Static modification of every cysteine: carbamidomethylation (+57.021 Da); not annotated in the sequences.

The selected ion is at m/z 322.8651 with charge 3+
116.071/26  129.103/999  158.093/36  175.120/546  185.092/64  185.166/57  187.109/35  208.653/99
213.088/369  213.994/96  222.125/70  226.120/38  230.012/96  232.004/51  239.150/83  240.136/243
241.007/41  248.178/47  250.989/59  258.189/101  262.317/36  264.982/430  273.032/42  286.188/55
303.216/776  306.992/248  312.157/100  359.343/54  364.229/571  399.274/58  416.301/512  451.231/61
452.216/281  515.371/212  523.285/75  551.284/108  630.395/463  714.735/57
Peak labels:
158.093	y(1)-NH3
175.120	y(1)
185.092	PD-CO internal
208.653	y(3)++
213.088	PD internal
222.125	b(2)-H2O
240.136	b(2)
258.189	y(4)++
286.188	y(2)-NH3
303.216	y(2)
312.157	PDV internal
364.229	y(6)++
399.274	y(3)-NH3
416.301	y(3)
452.216	b(4)
515.371	y(4)
551.284	b(5)
630.395	y(5)
Potential peptides:
1. (-17.03)-QKPDVIKR: confident, 99%
Mods: cyclisation to pyroglutamate on the N-terminus
Intensity explained: 64%
Organism: Homo sapiens
Order not shown by the fragments: Q1-K2

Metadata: Organism: Homo sapiens. Fragmentation by HCD.